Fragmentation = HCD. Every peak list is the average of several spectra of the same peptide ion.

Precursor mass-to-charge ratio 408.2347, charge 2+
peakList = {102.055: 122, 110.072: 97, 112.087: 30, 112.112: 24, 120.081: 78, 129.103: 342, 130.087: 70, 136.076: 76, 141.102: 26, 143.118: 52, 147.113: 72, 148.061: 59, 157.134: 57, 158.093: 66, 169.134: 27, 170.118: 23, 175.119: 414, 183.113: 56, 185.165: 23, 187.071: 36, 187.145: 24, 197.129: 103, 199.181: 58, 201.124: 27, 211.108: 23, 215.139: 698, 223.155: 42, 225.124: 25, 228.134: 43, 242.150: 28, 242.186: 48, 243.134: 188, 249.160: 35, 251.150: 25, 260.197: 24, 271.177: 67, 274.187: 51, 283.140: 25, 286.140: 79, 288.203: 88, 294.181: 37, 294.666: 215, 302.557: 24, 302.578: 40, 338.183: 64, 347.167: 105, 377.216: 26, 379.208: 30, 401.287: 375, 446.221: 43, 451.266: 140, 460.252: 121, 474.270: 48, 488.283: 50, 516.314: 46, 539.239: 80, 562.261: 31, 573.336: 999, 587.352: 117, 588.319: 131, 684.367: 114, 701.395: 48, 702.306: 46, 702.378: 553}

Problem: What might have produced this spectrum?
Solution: LEGDLLR
Estimated confidence: confident, 99%

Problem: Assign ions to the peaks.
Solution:
- 175.119: y(1)
- 288.203: y(2)
- 401.287: y(3)
- 516.314: y(4)
- 573.336: y(5)
- 702.378: y(6)
- 243.134: b(2)
- 158.093: y(1)-NH3
- 271.177: y(2)-NH3
- 684.367: y(6)-H2O
- 225.124: b(2)-H2O
- 215.139: a(2)
- 187.071: int EG
- 286.140: int GDL
- 102.055: imm E
- 112.087: imm R-NH3

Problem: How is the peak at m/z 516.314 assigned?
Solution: Ion y(4) is the peak at m/z 516.314: the last 4 residues (DLLR), charge 1+.

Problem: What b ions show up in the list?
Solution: b2.